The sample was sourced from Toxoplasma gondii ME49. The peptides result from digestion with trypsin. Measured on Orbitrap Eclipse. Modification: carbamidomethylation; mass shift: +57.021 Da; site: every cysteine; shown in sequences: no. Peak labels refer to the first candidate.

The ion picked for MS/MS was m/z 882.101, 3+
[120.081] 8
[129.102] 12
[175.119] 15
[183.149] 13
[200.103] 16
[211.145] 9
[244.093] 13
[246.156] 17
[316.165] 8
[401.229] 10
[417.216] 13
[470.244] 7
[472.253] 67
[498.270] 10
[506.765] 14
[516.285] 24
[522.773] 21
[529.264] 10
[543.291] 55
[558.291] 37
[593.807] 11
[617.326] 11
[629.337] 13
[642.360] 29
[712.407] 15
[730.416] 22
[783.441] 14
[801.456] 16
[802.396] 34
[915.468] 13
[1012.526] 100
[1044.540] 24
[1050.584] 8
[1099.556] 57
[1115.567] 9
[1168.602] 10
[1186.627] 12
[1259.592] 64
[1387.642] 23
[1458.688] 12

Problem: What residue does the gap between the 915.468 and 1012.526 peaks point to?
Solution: The residue matching the gap of 97.058 is proline (P), residue mass 97.053.

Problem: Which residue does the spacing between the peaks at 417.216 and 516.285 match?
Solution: The gap amounts to 99.069; the matching residue is valine (V) at residue mass 99.068.

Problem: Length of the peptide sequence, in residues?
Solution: The peptide has 25 residues.

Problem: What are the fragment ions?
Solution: 1012.526 = y9 | 472.253 = y4 | 1259.592 = y11 | 1099.556 = y10 | 543.291 = y5 | 802.396 = y7 | 642.360 = y6 | 516.285 = b5 | 1044.540 = b10 | 1387.642 = y12 | 730.416 = b7 | 246.156 = y2 | 801.456 = b8 | 200.103 = AQ internal | 712.407 = b7-18 | 175.119 = y1 | 506.765 = y9^2+ | 783.441 = b8-18 | 183.149 = PL-28 internal | 244.093 = QD internal | 417.216 = b4 | 915.468 = y8 | 1458.688 = y13 | 1186.627 = b12 | 617.326 = b6 | 498.270 = b5-18 | 1168.602 = b12-18 | 1115.567 = b11 | 211.145 = PL internal | 316.165 = PAF internal | 120.081 = imm F | 470.244 = PLCV internal

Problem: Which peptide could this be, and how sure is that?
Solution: TPAFVTLAQDAAAQCSPLCVAPEAR, 0.99

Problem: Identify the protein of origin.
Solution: Sec7 domain-containing protein (TGME49_232190, A0A125YQ40), residues 912 to 936.

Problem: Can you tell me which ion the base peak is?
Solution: The peak at m/z 1012.526 is assigned to y9, which represents the last 9 residues (PLCVAPEAR), charge 1+.

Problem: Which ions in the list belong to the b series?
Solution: b4, b5, b6, b7, b8, b10, b11 and b12.